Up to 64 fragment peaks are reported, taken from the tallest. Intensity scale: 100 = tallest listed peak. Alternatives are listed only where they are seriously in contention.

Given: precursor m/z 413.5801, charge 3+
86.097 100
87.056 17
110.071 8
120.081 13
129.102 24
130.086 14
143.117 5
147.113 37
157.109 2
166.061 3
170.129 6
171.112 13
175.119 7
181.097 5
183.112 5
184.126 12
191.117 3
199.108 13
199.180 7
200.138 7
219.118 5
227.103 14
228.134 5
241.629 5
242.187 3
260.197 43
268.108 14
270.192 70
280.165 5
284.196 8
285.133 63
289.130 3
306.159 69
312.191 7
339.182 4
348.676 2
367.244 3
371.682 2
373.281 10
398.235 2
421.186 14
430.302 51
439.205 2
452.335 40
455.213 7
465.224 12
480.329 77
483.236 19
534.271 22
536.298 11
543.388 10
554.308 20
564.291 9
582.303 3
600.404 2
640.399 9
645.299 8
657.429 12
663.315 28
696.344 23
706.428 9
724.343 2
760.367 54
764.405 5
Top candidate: FHPTVNLGILK 0.99
Mods: none
Mass error: +0.1 ppm
Bond coverage: 8 of 10
From protein: Glutamate dehydrogenase (NEMVEDRAFT_v1g227888, A7RFX2)
Taxon: Nematostella vectensis
Stretches of unproven order: F1-H2, P3-T4
Fragment matches:
mz,ion
86.097,immonium L/I
87.056,immonium N
110.071,immonium H
120.081,immonium F
129.102,y1-H2O+
130.086,y1-NH3+
143.117,internal LG-CO
147.113,y1+
171.112,internal LG
181.097,internal PT-H2O
199.108,internal PT
200.138,internal NL-CO
228.134,internal NL
242.187,y2-H2O+
260.197,y2+
284.196,internal LGI
285.133,b2+
348.676,b6++
373.281,y3+
430.302,y4+
465.224,b4-H2O+
483.236,b4+
543.388,y5+
554.308,a5+
564.291,b5-H2O+
582.303,b5+
640.399,y6-NH3+
657.429,y6+
696.344,b6+

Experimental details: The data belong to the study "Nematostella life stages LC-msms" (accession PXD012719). Biological source: Nematostella vectensis. The protease used was trypsin. Measurements were performed with Q Exactive as the instrument. These are deconvoluted peaks, so an ion of higher charge, the precursor included, can appear at its 1+ m/z.